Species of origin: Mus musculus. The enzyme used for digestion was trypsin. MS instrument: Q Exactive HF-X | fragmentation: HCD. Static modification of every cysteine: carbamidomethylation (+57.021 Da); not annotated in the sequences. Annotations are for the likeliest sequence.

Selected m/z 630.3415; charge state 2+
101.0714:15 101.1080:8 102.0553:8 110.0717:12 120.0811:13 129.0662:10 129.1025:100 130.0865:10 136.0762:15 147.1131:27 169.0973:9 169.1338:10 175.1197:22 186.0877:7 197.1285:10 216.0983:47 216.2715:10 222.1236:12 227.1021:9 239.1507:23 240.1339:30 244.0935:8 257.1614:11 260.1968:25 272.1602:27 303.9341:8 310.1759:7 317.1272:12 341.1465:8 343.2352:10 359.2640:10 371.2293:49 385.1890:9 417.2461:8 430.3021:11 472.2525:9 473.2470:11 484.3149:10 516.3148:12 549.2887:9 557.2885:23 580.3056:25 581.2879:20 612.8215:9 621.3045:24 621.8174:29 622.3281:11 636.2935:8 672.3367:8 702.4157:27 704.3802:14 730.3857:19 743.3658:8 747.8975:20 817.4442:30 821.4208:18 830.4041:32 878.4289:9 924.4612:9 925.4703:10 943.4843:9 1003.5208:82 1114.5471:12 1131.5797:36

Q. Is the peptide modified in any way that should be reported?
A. No, none to report.

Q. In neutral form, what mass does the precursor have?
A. 1258.668 Da, the result of (m/z minus 1.00728) times 2.

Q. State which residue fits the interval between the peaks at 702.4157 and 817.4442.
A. Observed 115.0285, residue mass 115.0269, matched to aspartate (D).

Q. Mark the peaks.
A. 175.12 [y(1) +R], 417.25 [y(3) +LE], 516.31 [y(4) +V], 702.42 [y(6) +SV], 817.44 [y(7) +D], 1003.52 [y(8) +W], 1131.58 [y(9) +Q], 257.16 [b(2) +KQ], 1114.55 [y(9)-17], 557.29 [y(9)-18^2], 239.15 [b(2)-18], 240.13 [b(2)-17], 101.11 [a(1)], 101.07 [imm(Q)], 102.06 [imm(E)]

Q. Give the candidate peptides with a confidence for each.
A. KQWDSVVLER
Confidence: firm
Another precursor seems to contribute: QGMISAAQYYK (2+, m/z 630.31): 147.11 [y(1)], 186.09 [b(2)], 310.18 [y(2)], 317.13 [b(3)], 672.34 [y(5)], 830.40 [y(7)], 943.48 [y(8)]